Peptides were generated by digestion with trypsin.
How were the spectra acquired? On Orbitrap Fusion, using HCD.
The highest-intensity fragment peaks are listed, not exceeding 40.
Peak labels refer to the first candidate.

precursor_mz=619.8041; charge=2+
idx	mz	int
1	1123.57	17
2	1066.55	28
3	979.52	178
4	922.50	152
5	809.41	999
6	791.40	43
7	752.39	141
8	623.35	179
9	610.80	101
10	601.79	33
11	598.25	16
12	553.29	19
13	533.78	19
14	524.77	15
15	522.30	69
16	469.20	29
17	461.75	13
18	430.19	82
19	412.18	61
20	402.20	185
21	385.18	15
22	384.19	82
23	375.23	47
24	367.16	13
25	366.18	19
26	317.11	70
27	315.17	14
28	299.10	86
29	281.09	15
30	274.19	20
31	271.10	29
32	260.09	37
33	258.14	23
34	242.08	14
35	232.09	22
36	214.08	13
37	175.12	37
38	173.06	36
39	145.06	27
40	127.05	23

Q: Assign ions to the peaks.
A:
175.12  y1 +R
274.19  y2 +V
375.23  y3 +T
522.30  y4 +F
623.35  y5 +T
752.39  y6 +E
809.41  y7 +G
922.50  y8 +L
461.75  y8(2+)
979.52  y9 +G
1066.55  y10 +S
533.78  y10(2+)
1123.57  y11 +G
173.06  b2 +N[Deamidated]G
260.09  b3 +S
317.11  b4 +G
430.19  b5 +L
791.40  y7-H2O
524.77  y10-H2O(2+)
553.29  y11-H2O(2+)
242.08  b3-H2O
299.10  b4-H2O
412.18  b5-H2O
469.20  b6-H2O
598.25  b7-H2O
145.06  a2
232.09  a3
402.20  a5
610.80  precursor-H2O(2+)
258.14  int. SGL
315.17  int. GSGL

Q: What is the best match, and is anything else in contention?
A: N[Deamidated]GSGLGETFTVR
Conf.: 0.99

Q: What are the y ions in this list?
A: y1, y2, y3, y4, y5, y6, y7, y8, y9, y10 and y11.

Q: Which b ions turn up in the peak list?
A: b2, b3, b4 and b5.

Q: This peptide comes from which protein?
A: Large ribosomal subunit protein bL19 (rplS, A0A0D8FVM7), residues 50 to 61.

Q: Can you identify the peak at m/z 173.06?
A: The peak at m/z 173.06 is b2: the first 2 residues (NG), charge 1+.